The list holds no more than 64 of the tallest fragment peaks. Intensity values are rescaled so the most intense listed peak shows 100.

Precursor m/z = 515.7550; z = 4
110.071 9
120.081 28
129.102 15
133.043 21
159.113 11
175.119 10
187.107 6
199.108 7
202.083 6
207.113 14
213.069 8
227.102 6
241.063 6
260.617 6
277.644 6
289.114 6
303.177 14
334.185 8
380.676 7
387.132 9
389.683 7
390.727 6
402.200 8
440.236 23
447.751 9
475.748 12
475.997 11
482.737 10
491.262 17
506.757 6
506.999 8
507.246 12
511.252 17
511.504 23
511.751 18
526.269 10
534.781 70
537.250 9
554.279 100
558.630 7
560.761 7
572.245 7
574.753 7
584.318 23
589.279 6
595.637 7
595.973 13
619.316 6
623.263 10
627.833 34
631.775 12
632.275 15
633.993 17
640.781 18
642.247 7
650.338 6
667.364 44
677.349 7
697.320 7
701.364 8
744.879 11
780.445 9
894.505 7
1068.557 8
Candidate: PEC[Carbamidomethyl]GKSFSVSSNLINHQR (99%)
Modifications: carbamidomethylation on C3
Matched intensity: 78%
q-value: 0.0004
Cleavage: one end was not made by the enzyme
Interpreted peaks:
175.119 y(1)
303.177 y(2)
440.236 y(3)
554.279 y(4)
277.644 y(4)++
667.364 y(5)
334.185 y(5)++
780.445 y(6)
390.727 y(6)++
447.751 y(7)++
491.262 y(8)++
1068.557 y(9)
534.781 y(9)++
584.318 y(10)++
627.833 y(11)++
701.364 y(12)++
744.879 y(13)++
558.630 y(15)+++
227.102 b(2)
387.132 b(3)
572.245 b(5)
640.781 b(12)++
697.320 b(13)++
537.250 y(4)-NH3
650.338 y(5)-NH3
526.269 y(9)-NH3++
619.316 y(11)-NH3++
642.247 b(6)-NH3
574.753 b(11)-H2O++
631.775 b(12)-H2O++
632.275 b(12)-NH3++
199.108 a(2)
511.252 parent-H2O++++
511.504 parent-NH3++++
159.113 int SV-CO
187.107 int SV
202.083 int SN
289.114 int SSN
402.200 int SSNL
110.071 imm H
120.081 imm F
133.043 imm C(cam)
511.751 parent-NH3++++ isotope

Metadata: Sample conditions: run type: standard; material: synthetic tryptic peptide pool. Instrument used: Orbitrap Fusion ETD. Fragmentation used: HCD. The sample consists of synthetic peptides.